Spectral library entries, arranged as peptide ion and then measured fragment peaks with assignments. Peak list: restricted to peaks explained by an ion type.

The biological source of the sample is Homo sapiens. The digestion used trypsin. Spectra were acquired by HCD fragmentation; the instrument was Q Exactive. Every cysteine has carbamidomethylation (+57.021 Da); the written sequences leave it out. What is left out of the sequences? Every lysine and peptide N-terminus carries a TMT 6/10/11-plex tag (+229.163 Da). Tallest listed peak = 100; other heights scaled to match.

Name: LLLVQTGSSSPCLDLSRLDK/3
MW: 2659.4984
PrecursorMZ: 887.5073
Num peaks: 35
199.181 6 int LL-28
227.176 10 int LL
230.170 100 intact tag
258.091 7 int PC
315.260 33 a1
343.255 72 b1
376.276 46 y1
428.344 10 a2
456.339 76 b2
472.297 14 y6-17^2
480.806 40 y6^2
486.203 9 int PCLD
491.305 7 y2
541.428 9 a3
569.423 69 b3
604.388 10 y3
668.492 38 b4
723.405 10 y10^2
723.904 10 y10^2 isotope
796.550 17 b5
830.495 7 y5-17
881.838 7 precursor-17^3
882.462 11 y14^2
897.601 7 b6
932.985 11 y15^2
960.605 16 y6
988.509 13 y16-17^2
997.014 11 y16^2
1046.551 14 y17^2
1103.095 6 y18^2
1103.590 9 y18^2 isotope
1159.639 5 y19^2
1160.133 9 y19^2 isotope
1445.804 15 y10
1763.918 7 y14
Match confidence: 99%

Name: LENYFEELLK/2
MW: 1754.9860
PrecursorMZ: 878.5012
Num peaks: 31
120.081 16 imm F
136.076 10 imm Y
226.082 3 int EN-18
230.170 100 intact tag
244.093 3 int EN
277.118 2 int FE
315.259 16 a1
343.255 25 b1
376.276 49 y1
407.157 3 int ENY
444.303 9 a2
472.297 16 b2
489.360 17 y2
558.344 2 a3
586.341 18 b3
602.445 13 y3
721.410 11 a4
731.488 9 y4
749.403 13 b4
860.527 8 y5
868.478 6 a5
869.989 6 precursor-17^2
896.472 7 b5
1007.599 3 y6
1025.514 10 b6
1154.559 18 b7
1267.646 11 b8
1284.705 5 y8
1380.722 5 b9
1381.714 6 b9 isotope
1413.749 5 y9
Match confidence: 99%

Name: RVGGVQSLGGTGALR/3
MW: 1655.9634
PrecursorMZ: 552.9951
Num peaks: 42
158.092 11 y1-17
175.119 44 y1
193.639 5 b1^2
230.170 25 intact tag
271.176 12 y2-17
300.195 13 b4^2
349.728 6 b5^2
413.758 38 b6^2
416.262 11 y4
448.269 15 b7-18^2
457.274 32 b7^2
513.816 15 b8^2
517.310 8 y5
525.336 7 b3-17
542.325 8 b9^2
546.991 10 precursor-18^3
547.322 12 precursor-17^3
570.838 13 b10^2
574.331 17 y6
582.356 45 b4-17
599.385 7 b4
612.357 6 b11-18^2
614.326 6 y7-17
621.361 8 b11^2
631.352 100 y7
640.866 7 b12-18^2
649.872 22 b12^2
670.456 19 a5
681.425 26 b5-17
685.389 10 b13^2
698.451 9 b5
744.438 22 y8
798.514 6 a6
809.483 6 b6-17
826.510 6 b6
831.468 35 y9
885.547 12 a7
895.533 5 b7-18
896.522 6 b7-17
913.543 5 b7
942.505 6 y10-17
959.524 8 y10
Match confidence: 99%

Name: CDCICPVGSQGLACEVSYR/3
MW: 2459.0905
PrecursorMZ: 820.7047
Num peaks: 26
133.043 36 imm C(cam)
136.076 78 imm Y
175.119 27 y1
230.170 88 intact tag
254.150 15 int PVG
357.159 10 int CPV
361.118 12 int ACE
425.215 25 y3
505.228 38 b2
524.284 20 y4
637.264 23 a3
653.327 14 y5
665.259 100 b3
750.348 37 a4
778.342 75 b4
813.357 31 y6
884.394 50 y7
910.380 31 a5
938.374 94 b5
1054.500 58 y9
1106.496 13 a7
1134.492 18 b7
1182.560 13 y10
1269.586 14 y11
1326.610 52 y12
1522.725 12 y14
Match confidence: 99%

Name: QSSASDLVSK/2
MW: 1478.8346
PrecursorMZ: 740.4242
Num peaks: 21
230.170 100 intact tag
330.234 17 a1
358.229 29 b1
376.275 27 y1
417.267 5 a2
445.262 11 b2
463.308 27 y2
532.293 19 b3
562.378 14 y3
603.331 8 b4
675.460 29 y4
690.361 8 b5
731.417 8 precursor-18^2
805.388 45 b6
877.523 4 y6
918.473 19 b7
948.552 7 y7
999.523 8 b8-18
1017.540 20 b8
1104.582 9 b9
1122.616 19 y9
Match confidence: 99%